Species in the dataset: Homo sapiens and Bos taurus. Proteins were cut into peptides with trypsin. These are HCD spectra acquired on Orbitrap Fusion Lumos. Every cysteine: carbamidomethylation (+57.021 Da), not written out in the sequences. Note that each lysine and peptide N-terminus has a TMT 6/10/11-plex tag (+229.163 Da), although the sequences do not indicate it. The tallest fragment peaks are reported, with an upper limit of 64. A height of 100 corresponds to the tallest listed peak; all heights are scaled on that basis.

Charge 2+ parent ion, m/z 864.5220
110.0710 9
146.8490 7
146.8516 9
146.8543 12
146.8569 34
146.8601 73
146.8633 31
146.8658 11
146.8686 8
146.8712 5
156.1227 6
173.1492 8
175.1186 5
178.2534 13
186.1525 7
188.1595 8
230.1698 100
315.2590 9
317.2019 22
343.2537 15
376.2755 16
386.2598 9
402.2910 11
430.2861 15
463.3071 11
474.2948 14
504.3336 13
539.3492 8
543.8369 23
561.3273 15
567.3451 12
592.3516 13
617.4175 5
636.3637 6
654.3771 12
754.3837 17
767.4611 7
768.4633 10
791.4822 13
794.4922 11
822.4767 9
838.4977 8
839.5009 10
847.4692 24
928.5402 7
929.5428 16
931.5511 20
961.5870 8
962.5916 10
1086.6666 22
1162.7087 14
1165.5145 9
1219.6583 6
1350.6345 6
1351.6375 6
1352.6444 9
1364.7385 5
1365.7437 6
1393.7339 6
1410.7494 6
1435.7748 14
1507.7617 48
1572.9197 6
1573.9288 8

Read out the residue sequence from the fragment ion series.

Converting the precursor at m/z 864.5220 (2+) to neutral mass gives 1727.029 Da.

y ladder as read from the C-terminus, with water plus a proton (19.018) as the base:
y1 376.2755: +357.2577 = K(+229.16)
y2 504.3336: +128.0581 = Q
y3 617.4175: +113.0839 = L/I
y5 791.4822: +174.0647 = possibly S + S
y7 961.5870: +170.1048 = a gap (could be A + V, or G + L/I, in either order)
Remainder from the last y ion to MH+: 766.45 = a gap, not read here

Reading from the N-terminal end, the b series starts at a proton (1.007):
b1 317.2019: +316.1946 = S with the terminal +229.16
b2 430.2861: +113.0842 = L/I
b3 567.3451: +137.0590 = H
b4 654.3771: +87.0320 = S
b5 767.4611: +113.0840 = L/I
b6 838.4977: +71.0366 = A

Between the cleavages of b 838.4977 and y 791.4822, by the precursor mass: 99.06 = V

What the steps support is SLHSLAV[174.0647 Da]LQK; they leave the rest open. Leu and Ile weigh the same, so both are written L.

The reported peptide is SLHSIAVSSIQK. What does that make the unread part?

The gap of 174.0647 is SS, calculated 174.064.
Total: 1727.035 Da calculated, 1727.029 Da from the precursor.

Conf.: 99%
Annotation: 110.0710 is imm. H | 230.1698 is tag ion | 317.2019 is b1 | 376.2755 is y1 | 402.2910 is a2 | 430.2861 is b2 | 504.3336 is y2 | 539.3492 is a3 | 567.3451 is b3 | 617.4175 is y3 | 636.3637 is b4-H2O | 654.3771 is b4 | 767.4611 is b5 | 791.4822 is y5 | 838.4977 is b6 | 961.5870 is y7 | 962.5916 is y7 iso1